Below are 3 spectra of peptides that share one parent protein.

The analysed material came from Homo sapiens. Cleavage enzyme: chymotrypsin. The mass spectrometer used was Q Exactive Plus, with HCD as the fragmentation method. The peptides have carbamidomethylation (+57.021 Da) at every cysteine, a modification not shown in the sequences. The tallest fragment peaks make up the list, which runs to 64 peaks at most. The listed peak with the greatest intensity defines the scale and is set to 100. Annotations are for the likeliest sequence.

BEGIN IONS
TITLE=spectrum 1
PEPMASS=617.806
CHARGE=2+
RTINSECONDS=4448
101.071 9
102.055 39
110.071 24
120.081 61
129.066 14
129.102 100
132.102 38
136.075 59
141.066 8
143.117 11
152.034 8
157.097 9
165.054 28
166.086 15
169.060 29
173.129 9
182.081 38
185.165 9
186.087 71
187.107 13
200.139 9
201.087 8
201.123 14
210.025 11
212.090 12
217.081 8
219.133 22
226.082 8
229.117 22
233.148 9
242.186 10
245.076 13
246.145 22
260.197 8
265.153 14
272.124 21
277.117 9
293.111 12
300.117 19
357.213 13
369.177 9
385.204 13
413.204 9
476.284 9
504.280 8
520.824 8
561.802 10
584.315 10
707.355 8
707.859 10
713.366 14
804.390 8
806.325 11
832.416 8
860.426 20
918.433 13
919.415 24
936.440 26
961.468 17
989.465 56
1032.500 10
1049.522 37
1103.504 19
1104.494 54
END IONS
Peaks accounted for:
ion	m/z
imm Q	101.07
imm E	102.06
imm F	120.08
y1	132.10
b2-17	169.06
b2	186.09
y2-17	229.12
y2	246.15
b5	584.32
b6	713.37
b7	860.43
y7-18	918.43
y7-17	919.42
y7	936.44
a8	961.47
b8	989.47
y8-17	1032.50
y8	1049.52
b9	1103.50
Rank 1: GQIEREFENL
P(correct): 99%

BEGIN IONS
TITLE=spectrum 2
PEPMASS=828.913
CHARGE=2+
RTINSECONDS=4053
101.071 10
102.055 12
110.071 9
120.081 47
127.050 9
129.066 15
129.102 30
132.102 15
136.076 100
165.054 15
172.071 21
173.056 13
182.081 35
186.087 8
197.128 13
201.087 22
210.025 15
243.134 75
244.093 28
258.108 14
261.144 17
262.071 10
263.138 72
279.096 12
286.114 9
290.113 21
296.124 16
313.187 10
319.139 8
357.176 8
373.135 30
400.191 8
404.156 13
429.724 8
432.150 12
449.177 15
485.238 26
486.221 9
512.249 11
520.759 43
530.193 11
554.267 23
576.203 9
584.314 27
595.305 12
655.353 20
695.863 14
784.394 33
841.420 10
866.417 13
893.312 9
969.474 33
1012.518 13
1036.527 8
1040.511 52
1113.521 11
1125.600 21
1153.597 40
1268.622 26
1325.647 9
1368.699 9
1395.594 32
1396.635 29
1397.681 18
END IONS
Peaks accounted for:
ion	m/z
imm Q	101.07
imm E	102.06
y1	132.10
y2-18	243.13
b2	244.09
int AEG	258.11
y2	261.14
int QAI	313.19
int AIDG	357.18
int DGAE	373.14
b3	400.19
b9^2	485.24
y5-18	486.22
b10-17^2	512.25
b10^2	520.76
b5	584.31
b6	655.35
b7	784.39
b8	841.42
b9	969.47
a10	1012.52
b10	1040.51
a11	1125.60
b11	1153.60
b12	1268.62
b13	1325.65
Rank 1: NERLAAEGQAIDGAEL
P(correct): 99%

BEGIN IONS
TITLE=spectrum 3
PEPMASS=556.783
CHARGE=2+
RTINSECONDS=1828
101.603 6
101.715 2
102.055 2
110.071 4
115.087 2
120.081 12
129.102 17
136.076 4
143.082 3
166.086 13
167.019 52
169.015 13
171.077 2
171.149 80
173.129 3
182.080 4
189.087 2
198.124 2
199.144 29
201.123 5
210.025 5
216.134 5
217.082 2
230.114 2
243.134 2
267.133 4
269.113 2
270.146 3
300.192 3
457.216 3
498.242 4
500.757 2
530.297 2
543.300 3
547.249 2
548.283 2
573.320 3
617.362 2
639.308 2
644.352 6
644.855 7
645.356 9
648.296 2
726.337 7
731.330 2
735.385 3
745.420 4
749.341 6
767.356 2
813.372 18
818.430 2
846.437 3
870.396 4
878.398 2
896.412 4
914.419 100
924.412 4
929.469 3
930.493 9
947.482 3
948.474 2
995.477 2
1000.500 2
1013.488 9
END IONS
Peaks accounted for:
ion	m/z
imm F	120.08
y1	166.09
int TS-18	171.08
a2	171.15
int VT-28	173.13
int TS	189.09
b2	199.14
int VT	201.12
int DT	217.08
y2	267.13
b3	300.19
y9-18^2	498.24
y5	639.31
y6	726.34
y7	813.37
a8	818.43
b8	846.44
y8-18	896.41
y8	914.42
b9-18	929.47
b9	947.48
y9-18	995.48
y9	1013.49
Rank 1: VVTSSRDTTF
P(correct): 99%

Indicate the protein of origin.
WD repeat-containing protein 37 (WDR37, Q9Y2I8).

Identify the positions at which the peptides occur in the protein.
GQIEREFENL (63-72), NERLAAEGQAIDGAEL (87-102), VVTSSRDTTF (338-347).

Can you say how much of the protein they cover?
36/494 residues (7%).